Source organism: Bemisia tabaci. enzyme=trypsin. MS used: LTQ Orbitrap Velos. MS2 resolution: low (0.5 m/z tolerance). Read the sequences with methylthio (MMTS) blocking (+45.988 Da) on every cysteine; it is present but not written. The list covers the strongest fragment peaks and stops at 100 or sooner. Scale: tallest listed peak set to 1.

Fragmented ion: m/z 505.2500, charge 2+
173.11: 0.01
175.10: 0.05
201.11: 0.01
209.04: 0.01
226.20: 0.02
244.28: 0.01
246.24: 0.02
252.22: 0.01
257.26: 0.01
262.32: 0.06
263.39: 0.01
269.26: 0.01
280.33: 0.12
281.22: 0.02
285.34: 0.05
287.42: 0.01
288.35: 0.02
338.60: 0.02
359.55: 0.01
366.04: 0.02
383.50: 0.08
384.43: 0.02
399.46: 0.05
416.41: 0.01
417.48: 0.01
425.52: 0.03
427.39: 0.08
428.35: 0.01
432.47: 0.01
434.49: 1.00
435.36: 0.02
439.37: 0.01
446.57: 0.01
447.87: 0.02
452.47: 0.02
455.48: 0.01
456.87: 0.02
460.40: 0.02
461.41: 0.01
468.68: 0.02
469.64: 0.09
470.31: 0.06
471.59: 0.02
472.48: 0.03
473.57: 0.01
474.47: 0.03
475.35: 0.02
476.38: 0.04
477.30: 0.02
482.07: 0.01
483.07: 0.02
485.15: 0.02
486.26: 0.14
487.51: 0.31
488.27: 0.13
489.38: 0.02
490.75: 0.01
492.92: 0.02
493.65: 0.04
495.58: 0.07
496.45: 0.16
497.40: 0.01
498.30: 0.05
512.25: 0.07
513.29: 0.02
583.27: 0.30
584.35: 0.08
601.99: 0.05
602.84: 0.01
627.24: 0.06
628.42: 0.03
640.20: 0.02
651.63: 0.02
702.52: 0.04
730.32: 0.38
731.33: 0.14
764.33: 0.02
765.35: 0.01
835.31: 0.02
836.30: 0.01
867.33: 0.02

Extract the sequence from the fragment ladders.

Precursor record: m/z 505.2500 | charge 2+ | neutral mass 1008.485 Da.

y ladder as read from the C-terminus, with water plus a proton (19.018) as the base:
y1 175.10: +156.08 = R
y2 246.24: +71.14 = A
y4 512.25: +266.01 = a gap that fits E + H (order open)
y5 583.27: +71.02 = A
y6 730.32: +147.05 = F
Delta (MH+ - last y): 279.17 = an unread stretch

b ladder, starting at 1.007 for a proton, read from the N-terminus:
b? 280.33: +279.32 = an unread stretch
b? 427.39: +147.06 = F
b? 498.30: +70.91 = A
b? 627.24: +128.94 = E
b? 764.33: +137.09 = H
b? 835.31: +70.98 = A
Delta mass, final b ion to full peptide (MH+ minus water): 156.17 = R

From these steps alone: <279.32>FAEHAR.

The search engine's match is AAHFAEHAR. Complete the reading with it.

- AAH: calculated 279.133, observed 279.32
Peptide mass: 1008.489 Da (calculated).

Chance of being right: 99%
Interpreted peaks: y(1) 175.10 | y(2) 246.24 | b(3) 280.33 | b(4) 427.39 | b(4) 13C 428.35 | y(7) 2+ 434.49 | y(8) 2+ 469.64 | prec-H2O 2+ 496.45 | b(5) 498.30 | y(4) 512.25 | y(4) 13C 513.29 | y(5) 583.27 | y(5) 13C 584.35 | b(6) 627.24 | b(6) 13C 628.42 | y(6) 730.32 | y(6) 13C 731.33 | b(7) 764.33 | b(7) 13C 765.35 | b(8) 835.31 | b(8) 13C 836.30